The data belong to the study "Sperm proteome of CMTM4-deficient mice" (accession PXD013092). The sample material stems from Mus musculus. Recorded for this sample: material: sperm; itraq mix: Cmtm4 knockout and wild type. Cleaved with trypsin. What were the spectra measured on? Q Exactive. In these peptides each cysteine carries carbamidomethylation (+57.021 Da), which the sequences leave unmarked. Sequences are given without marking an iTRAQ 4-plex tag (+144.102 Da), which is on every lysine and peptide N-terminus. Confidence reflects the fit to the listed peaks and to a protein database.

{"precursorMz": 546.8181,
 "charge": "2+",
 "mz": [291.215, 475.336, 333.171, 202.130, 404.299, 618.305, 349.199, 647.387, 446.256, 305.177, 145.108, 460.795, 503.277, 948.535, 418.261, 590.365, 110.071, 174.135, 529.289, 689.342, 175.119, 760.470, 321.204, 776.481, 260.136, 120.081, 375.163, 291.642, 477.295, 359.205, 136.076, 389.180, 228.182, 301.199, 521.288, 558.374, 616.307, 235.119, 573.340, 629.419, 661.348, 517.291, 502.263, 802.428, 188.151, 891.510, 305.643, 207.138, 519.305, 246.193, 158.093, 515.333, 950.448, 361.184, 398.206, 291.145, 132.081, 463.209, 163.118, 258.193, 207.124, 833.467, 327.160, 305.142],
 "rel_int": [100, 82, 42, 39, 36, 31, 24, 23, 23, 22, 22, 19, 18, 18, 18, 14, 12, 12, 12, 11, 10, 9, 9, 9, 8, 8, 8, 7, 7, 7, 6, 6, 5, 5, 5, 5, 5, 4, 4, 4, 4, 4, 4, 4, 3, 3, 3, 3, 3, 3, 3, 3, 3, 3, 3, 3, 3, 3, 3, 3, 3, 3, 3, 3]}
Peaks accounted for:
  145.108 intact tag
  174.135 a1
  202.130 b1
  291.215 y1
  305.177 a2
  333.171 b2
  404.299 y2
  418.261 a3
  446.256 b3
  475.336 y3
  503.277 b4
  573.340 y4-NH3
  590.365 y4
  618.305 b5
  647.387 y5
  661.348 a6
  689.342 b6
  760.470 y6
  802.428 b7
  891.510 y7
Matches: {"GMLGN(deam)AIK": "near certain, 99%"}
Modifications: deamidation on N5
Monoisotopic mass: 1091.6253 Da
Error: -3.3 ppm
Matched intensity: 66%
Bond coverage: 7 of 7
Observed mass: 1091.622 Da